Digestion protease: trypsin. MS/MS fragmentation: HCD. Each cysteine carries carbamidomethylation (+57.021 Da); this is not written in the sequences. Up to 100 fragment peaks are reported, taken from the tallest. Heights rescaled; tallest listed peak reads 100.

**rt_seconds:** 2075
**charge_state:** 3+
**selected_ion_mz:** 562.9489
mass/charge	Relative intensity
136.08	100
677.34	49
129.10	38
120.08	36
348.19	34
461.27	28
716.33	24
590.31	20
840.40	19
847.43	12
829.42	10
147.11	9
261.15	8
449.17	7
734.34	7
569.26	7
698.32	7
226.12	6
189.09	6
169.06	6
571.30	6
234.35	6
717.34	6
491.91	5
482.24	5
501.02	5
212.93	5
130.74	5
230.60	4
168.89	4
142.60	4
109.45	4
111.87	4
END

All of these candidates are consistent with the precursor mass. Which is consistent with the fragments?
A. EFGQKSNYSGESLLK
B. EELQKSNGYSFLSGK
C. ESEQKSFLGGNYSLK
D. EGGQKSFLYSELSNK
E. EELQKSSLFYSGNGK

Choice D (EGGQKSFLYSELSNK).

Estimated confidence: 99%
Assigned peaks:
  120.08 F immonium
  129.10 y1-H2O+
  136.08 Y immonium
  147.11 y1+
  169.06 b2-H2O+
  261.15 y2+
  348.19 y3+
  461.27 y4+
  482.24 b5-H2O+
  569.26 b6-H2O+
  590.31 y5+
  677.34 y6+
  716.33 b7-H2O+
  734.34 b7+
  829.42 b8-H2O+
  840.40 y7+
  847.43 b8+